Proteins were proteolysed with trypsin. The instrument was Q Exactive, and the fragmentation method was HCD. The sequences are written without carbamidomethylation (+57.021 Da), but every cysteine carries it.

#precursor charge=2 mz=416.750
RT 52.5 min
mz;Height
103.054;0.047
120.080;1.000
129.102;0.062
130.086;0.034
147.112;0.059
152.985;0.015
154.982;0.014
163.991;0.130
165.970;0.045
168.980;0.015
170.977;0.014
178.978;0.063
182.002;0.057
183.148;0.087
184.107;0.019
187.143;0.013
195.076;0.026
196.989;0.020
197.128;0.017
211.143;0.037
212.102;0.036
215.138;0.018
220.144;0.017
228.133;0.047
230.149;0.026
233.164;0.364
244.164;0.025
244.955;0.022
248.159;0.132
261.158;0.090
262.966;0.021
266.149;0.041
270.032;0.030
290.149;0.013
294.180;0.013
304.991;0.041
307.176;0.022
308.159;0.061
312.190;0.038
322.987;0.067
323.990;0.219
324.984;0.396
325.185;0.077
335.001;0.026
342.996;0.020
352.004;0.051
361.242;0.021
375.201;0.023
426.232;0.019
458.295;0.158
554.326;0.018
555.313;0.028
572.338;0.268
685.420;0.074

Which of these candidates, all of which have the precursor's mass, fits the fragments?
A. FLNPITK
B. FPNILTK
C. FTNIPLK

Best fit: A

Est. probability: 0.99
Peak identities: 120.080 immonium F | 129.102 y1-H2O | 130.086 y1-NH3 | 147.112 y1 | 183.148 internal PI-CO | 184.107 internal NP-CO | 187.143 internal IT-CO | 197.128 internal IT-H2O | 211.143 internal PI | 212.102 internal NP | 215.138 internal IT | 228.133 internal LN | 230.149 y2-H2O | 233.164 a2 | 248.159 y2 | 261.158 b2 | 294.180 internal PIT-H2O | 312.190 internal PIT | 325.185 internal LNP | 361.242 y3 | 375.201 b3 | 426.232 internal NPIT | 458.295 y4 | 554.326 y5-H2O | 555.313 y5-NH3 | 572.338 y5 | 685.420 y6